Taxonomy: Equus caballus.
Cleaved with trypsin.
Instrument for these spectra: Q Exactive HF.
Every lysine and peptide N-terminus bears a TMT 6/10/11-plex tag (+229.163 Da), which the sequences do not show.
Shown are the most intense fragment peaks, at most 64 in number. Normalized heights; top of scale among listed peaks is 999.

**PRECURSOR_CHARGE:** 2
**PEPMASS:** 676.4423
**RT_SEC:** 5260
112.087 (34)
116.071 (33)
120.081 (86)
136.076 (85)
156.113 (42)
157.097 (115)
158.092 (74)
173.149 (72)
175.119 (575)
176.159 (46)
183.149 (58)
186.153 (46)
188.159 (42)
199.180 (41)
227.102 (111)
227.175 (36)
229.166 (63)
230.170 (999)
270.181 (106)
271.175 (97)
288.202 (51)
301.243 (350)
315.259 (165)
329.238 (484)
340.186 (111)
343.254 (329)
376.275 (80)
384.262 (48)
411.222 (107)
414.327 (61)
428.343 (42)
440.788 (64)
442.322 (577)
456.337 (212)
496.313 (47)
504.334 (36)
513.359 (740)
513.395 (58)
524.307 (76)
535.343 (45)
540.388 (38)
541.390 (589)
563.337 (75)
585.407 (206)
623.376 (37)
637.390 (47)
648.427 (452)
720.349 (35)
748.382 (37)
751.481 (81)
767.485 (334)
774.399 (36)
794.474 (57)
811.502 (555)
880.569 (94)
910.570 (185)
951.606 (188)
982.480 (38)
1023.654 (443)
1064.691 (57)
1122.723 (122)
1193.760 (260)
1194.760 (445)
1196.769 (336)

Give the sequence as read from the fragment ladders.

Precursor m/z = 676.4423, charge = 2+, neutral mass = 1350.870 Da.

The y series is read from the C-terminus and starts from water plus a proton (19.018):
y1 175.119: +156.101 = R
y2 288.202: +113.083 = L/I
y? 585.407: +297.205 = an open gap
y? 811.502: +226.095 = possibly E + P (order not shown)
y? 910.570: +99.068 = V
y? 1023.654: +113.084 = L/I
The last y ion falls 328.22 short of MH+, which corresponds to V with the terminal +229.16

With a proton (1.007) as the starting point, the b ladder from the N-terminus reads:
b1 329.238: +328.231 = V with the terminal +229.16
b2 442.322: +113.084 = L/I
b3 541.390: +99.068 = V
b5 767.485: +226.095 = possibly E + P (order not shown)
b6 880.569: +113.084 = L/I
b7 951.606: +71.037 = A
b8 1064.691: +113.085 = L/I
From the last b ion to the whole peptide (MH+, less water): 269.18 = possibly L/I + R (order not shown)

Result: VLV[226.095 Da]LALLR, incomplete where a mass is shown. I and L are not distinguished.

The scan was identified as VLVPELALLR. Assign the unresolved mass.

- PE: calculated 226.095, observed 226.095
The peptide's calculated mass is 1350.880 Da.

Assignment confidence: 0.99
Peak annotations: imm R-NH3 (112.087), y(1)-NH3 (158.092), y(1) (175.119), int(LL-CO) (199.180), int(PE) (227.102), int(LL) (227.175), cleaved tag (230.170), y(2)-NH3 (271.175), y(2) (288.202), a(1) (301.243), b(1) (329.238), int(PEL) (340.186), y(3)-NH3 (384.262), int(PELA) (411.222), a(2) (414.327), b(2) (442.322), a(3) (513.395), int(PELAL) (524.307), b(3) (541.390), y(5) (585.407), int(PELALL) (637.390), b(5) (767.485), y(7)-NH3 (794.474), y(7) (811.502), b(6) (880.569), y(8) (910.570), b(7) (951.606), y(9) (1023.654), b(8) (1064.691)